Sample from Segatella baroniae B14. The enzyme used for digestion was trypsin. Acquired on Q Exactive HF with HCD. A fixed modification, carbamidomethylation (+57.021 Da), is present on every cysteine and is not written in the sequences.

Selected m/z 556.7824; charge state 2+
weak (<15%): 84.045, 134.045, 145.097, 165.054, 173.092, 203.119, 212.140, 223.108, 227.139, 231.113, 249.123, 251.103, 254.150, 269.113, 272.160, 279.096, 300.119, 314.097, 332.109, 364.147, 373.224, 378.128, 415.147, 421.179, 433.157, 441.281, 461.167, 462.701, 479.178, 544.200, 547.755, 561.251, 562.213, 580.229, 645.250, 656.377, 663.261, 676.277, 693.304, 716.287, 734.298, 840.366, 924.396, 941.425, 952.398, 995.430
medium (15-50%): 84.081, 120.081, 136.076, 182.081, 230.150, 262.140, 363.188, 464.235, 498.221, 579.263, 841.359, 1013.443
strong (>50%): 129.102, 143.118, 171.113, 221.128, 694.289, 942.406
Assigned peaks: 182.08 = y1, 269.11 = y2, 441.28 = b5, 656.38 = b7, 251.10 = y2-H2O, 254.15 = b3-NH3, 212.14 = b5-H2O(2+), 84.08 = K-NH3 immonium, 136.08 = Y immonium
Interpretation: KAAGITNTSSY
P(correct): 0.80
Neutral mass: 1111.550 Da